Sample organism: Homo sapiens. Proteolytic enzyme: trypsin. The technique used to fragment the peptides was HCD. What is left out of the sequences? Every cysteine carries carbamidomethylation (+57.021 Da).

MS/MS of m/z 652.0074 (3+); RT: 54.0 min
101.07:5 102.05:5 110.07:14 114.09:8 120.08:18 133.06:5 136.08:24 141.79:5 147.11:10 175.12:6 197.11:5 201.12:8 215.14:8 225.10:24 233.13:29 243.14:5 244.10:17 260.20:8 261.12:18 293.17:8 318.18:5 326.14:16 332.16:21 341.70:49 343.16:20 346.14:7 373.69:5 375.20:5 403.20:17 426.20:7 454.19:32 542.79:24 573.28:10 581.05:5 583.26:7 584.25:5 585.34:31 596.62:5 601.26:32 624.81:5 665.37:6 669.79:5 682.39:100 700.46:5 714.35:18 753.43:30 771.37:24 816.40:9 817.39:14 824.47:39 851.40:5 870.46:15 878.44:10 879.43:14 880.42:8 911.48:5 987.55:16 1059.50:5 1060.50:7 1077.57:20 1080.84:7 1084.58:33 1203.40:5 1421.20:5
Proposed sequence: [Gln->pyro-Glu]-QVDQFLGVPYAAPPLAER
Probability: 99%
Lower-ranked matches: none
Mods: cyclisation to pyroglutamate on the N-terminus; Elemental formula: C91H136N22O26; Monoisotopic mass: 1952.9996 Da; Precursor error: +0.4 ppm; Matched intensity: 69%; Bonds covered: 12 of 17; Taxon: Homo sapiens; Residues the ladder does not order: Q1-D3, P9-Y10, P14-L15, A16-E17
Ion assignments: {"175.12": "y1", "375.20": "y3", "585.34": "y5", "293.17": "y5++", "682.39": "y6", "341.70": "y6++", "753.43": "y7", "824.47": "y8", "1084.58": "y10", "542.79": "y10++", "326.14": "b3", "454.19": "b4", "601.26": "b5", "714.35": "b6", "771.37": "b7", "665.37": "y6-NH3", "583.26": "b5-H2O", "426.20": "a4", "233.13": "internal PY-CO", "244.10": "internal DQ", "261.12": "internal PY", "318.18": "internal FLG", "332.16": "internal PYA", "343.16": "internal VDQ", "403.20": "internal PYAA", "101.07": "Q immonium", "102.05": "E immonium", "120.08": "F immonium", "136.08": "Y immonium"}